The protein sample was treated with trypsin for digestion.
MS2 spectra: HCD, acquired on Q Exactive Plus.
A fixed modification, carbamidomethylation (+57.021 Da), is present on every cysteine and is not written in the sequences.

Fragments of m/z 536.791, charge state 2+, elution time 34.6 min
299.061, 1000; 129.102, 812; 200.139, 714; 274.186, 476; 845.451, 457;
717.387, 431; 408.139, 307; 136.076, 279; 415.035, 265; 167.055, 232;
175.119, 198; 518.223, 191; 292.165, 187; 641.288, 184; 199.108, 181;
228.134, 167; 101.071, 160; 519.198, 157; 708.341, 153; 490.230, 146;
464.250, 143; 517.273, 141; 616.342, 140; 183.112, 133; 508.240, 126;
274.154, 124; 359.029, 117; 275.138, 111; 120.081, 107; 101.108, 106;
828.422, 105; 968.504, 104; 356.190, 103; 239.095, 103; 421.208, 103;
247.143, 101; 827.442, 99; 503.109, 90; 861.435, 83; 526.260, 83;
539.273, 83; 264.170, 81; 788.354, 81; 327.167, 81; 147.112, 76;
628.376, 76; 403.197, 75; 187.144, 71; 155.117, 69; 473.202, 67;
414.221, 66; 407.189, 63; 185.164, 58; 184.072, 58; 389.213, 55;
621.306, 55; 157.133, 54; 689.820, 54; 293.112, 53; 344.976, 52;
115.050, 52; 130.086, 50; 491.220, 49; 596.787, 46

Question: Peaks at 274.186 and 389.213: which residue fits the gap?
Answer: Measured gap 115.027 versus residue mass 115.027: a match to aspartate (D).

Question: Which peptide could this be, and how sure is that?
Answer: NLQTVQDVR
Match probability: 0.99

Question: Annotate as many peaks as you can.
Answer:
- a2, 200.139
- y2, 274.186
- y7, 845.451
- y6, 717.387
- y1, 175.119
- b2, 228.134
- Q immonium, 101.071
- y4, 517.273
- y5, 616.342
- y7-NH3, 828.422
- b3, 356.190
- y7-H2O, 827.442
- y7-H2O²⁺, 414.221
- y3, 389.213

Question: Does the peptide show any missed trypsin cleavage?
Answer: Zero.

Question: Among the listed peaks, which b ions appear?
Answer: b2 and b3.